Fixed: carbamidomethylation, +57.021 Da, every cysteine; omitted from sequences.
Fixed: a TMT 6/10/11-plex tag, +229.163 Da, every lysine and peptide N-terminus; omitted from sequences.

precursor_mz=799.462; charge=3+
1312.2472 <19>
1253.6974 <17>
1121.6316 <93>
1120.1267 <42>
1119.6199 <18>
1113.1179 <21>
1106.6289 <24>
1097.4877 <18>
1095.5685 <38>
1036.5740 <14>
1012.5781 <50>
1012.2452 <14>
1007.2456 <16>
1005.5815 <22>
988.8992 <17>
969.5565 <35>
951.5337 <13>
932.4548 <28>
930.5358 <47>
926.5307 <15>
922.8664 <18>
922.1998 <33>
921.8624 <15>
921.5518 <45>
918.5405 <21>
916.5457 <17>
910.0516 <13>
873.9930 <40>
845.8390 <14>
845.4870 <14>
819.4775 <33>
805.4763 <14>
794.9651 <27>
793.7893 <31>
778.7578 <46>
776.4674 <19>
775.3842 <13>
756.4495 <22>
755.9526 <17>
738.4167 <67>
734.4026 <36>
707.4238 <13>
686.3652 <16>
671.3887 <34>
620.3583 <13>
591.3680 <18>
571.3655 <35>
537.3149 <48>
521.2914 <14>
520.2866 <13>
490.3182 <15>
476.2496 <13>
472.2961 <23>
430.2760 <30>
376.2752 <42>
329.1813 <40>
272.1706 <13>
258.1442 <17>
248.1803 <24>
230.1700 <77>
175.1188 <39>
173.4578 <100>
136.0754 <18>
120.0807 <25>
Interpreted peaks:
mz,ion
175.1188,y1 +R
272.1706,y2 +P
537.3149,y5 +PPA
707.4238,y7 +GI
921.5518,y9 +LT
1036.5740,y10 +D
969.5565,y16++
686.3652,b4
738.4167,b9++
794.9651,b10++ +L
845.4870,b11++ +T
873.9930,b12++ +G
930.5358,b13++ +I
520.2866,y5-NH3
793.7893,p-NH3+++
620.3583,int(KFD)
120.0807,F immonium
230.1700,tag ion
Shortlist:
1) DNNLLGKFDLTGIPPAPR (0.99)
Formula: C103[13C]8H180N26[15N]2O30
Theoretical neutral mass: 2395.3629 Da
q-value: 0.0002
Taxon: Homo sapiens
Measured neutral mass: 2395.364 Da
Order not shown by the fragments: D1-N2, N3-L4, L5-F8, P14-A16

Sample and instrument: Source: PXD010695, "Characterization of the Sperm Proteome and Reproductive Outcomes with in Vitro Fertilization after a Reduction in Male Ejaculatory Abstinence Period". Origin (species): Homo sapiens. Sample details: material: sperm from semen; clinical group: normal. Enzymatic digestion was performed using trypsin. MS/MS on Orbitrap Fusion, fragmentation by HCD.